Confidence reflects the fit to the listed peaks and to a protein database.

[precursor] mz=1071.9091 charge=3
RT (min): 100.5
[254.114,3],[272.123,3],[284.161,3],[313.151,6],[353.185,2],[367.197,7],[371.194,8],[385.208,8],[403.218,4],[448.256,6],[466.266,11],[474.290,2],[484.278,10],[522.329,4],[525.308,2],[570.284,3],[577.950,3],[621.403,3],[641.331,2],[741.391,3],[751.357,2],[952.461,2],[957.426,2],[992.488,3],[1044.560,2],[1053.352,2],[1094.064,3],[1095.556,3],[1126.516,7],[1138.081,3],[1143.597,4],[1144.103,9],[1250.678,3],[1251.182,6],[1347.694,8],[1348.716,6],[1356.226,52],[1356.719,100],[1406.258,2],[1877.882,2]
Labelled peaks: y24++ iso1 1356.719, y24++ 1356.226, b5-H2O 484.278, y20++ iso1 1144.103, b4-H2O 385.208, y24-NH3++ 1347.694, int(AEIG) 371.194, y22++ iso1 1251.182, int(PNT) 313.151, y20++ 1143.597, y4 522.329, b4 403.218, y22++ 1250.678, b3-H2O 284.161, y19++ 1094.064, y17-NH3++ 992.488, y5 621.403
What it could be: {"LSTTVPNTIVVSWTAEIGRNYSMAVYLVK isolated at M+1": 0.85}
Bonds covered: 7 of 28 | Protein's organism: Homo sapiens

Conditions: This sample is of Homo sapiens origin. Sample conditions: strain: U2OS; treatment: hydroxyurea; time: 24 h; extract: His10-SUMO-2 conjugate purification (denaturing). Digestion was done with trypsin. Ions fragmented via HCD.